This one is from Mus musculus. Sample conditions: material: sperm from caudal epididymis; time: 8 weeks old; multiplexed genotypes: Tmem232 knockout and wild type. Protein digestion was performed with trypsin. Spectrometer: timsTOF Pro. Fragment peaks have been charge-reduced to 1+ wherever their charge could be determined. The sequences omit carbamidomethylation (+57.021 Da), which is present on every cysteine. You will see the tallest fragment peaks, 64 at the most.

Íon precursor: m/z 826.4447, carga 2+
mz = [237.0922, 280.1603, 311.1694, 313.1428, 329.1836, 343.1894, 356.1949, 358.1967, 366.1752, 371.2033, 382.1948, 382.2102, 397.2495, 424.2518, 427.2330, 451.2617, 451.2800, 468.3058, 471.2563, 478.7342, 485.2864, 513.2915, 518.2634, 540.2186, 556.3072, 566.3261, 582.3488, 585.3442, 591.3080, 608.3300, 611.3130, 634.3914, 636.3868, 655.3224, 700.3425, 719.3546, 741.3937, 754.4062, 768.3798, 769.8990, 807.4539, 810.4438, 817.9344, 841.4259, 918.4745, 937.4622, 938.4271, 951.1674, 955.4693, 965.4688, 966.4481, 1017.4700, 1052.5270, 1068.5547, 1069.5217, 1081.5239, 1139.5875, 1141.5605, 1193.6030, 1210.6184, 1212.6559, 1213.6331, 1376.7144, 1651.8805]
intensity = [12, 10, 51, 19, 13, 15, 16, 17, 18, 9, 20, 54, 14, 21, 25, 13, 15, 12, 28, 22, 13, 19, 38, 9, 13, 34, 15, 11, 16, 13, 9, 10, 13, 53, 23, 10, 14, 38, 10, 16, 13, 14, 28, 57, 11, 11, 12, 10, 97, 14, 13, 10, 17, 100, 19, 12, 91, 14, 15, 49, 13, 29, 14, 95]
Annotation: b4-H2O = 311.1694 | b4 = 329.1836 | b5-H2O = 424.2518 | y4 = 518.2634 | b7-H2O = 566.3261 | y5 = 655.3224 | y14²⁺ = 741.3937 | y6 = 754.4062 | y15²⁺ = 769.8990 | p-NH3²⁺ = 817.9344 | y7 = 841.4259 | y8-H2O = 937.4622 | y8-NH3 = 938.4271 | y8 = 955.4693 | y9 = 1068.5547 | y10 = 1139.5875 | y11-NH3 = 1193.6030 | y11 = 1210.6184 | b14 = 1376.7144 | p = 1651.8805
Proposed peptide: LGGTIAAINSVHQNTR (0.99)
Formula: C69H118N24O23
Calculated monoisotopic mass: 1650.8802 Da
Cleavages seen: 12 of 15
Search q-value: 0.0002
Protein match: Glycosyltransferase 8 domain-containing protein 1 (Glt8d1, Q6NSU3)
Position in protein: 77-92
Organism: Mus musculus
Observed mass: 1650.875 Da